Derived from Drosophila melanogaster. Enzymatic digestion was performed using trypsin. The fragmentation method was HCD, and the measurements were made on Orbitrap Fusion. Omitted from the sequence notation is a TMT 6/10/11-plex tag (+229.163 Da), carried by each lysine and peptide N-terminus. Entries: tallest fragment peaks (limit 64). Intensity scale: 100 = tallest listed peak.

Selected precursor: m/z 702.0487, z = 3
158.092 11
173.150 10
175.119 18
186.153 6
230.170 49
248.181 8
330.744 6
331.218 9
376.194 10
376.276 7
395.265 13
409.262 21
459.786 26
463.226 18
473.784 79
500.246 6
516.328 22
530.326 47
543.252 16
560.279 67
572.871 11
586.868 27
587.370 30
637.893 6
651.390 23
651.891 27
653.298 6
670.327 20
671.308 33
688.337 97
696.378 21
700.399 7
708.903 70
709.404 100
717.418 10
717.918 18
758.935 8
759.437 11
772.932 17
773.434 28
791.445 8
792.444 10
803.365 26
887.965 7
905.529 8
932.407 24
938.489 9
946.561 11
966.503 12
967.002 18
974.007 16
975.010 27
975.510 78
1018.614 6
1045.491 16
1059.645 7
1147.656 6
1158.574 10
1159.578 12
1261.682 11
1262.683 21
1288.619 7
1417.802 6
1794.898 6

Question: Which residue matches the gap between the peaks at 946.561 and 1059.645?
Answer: Subtraction gives 113.084, which matches the residue mass of leucine or isoleucine (L/I) (113.084).

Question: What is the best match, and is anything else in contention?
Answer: TKEELLEDQPSGSGR - high

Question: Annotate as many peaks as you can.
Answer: 158.092 y1-NH3; 175.119 y1; 230.170 intact tag; 331.218 b1; 376.194 y4; 409.262 b3²⁺; 463.226 y5; 473.784 b4²⁺; 530.326 b5²⁺; 543.252 y6-NH3; 560.279 y6; 586.868 b6²⁺; 587.370 b6²⁺ isotope; 651.390 b7²⁺; 651.891 b7²⁺ isotope; 670.327 y7-H2O; 671.308 y7-NH3; 688.337 y7; 696.378 precursor-NH3³⁺; 708.903 b8²⁺; 709.404 b8²⁺ isotope; 772.932 b9²⁺; 773.434 b9²⁺ isotope; 803.365 y8; 932.407 y9; 946.561 b4; 1045.491 y10; 1059.645 b5; 1158.574 y11; 1159.578 y11 isotope

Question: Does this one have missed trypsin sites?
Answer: 1 altogether: after K2.

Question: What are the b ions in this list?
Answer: b1, b3, b4, b5, b6, b7, b8 and b9.